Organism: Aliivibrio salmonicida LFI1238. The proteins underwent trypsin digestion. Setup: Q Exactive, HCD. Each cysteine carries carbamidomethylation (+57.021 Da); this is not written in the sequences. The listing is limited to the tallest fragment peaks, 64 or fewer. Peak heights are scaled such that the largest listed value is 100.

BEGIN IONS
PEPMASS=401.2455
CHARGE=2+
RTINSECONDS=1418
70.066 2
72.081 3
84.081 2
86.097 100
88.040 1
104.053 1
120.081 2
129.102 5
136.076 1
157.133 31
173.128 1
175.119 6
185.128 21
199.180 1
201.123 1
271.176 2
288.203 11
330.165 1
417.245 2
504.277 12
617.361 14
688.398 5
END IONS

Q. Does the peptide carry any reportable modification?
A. No, none.

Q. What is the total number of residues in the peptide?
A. The peptide is 7 residues long.

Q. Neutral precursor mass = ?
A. (m/z − 1.00728) × 2 = 800.476 Da.

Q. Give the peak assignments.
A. imm L/I at 86.097; a2 at 157.133; b2 at 185.128; y5 at 617.361; y4 at 504.277; y2 at 288.203; y1 at 175.119; y6 at 688.398; y3 at 417.245; y2-NH3 at 271.176; internal LS at 201.123; internal LSE at 330.165; internal LS-CO at 173.128

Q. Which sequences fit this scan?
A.
1) LALSEIR (prob. 99%)

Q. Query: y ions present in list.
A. y1, y2, y3, y4, y5 and y6.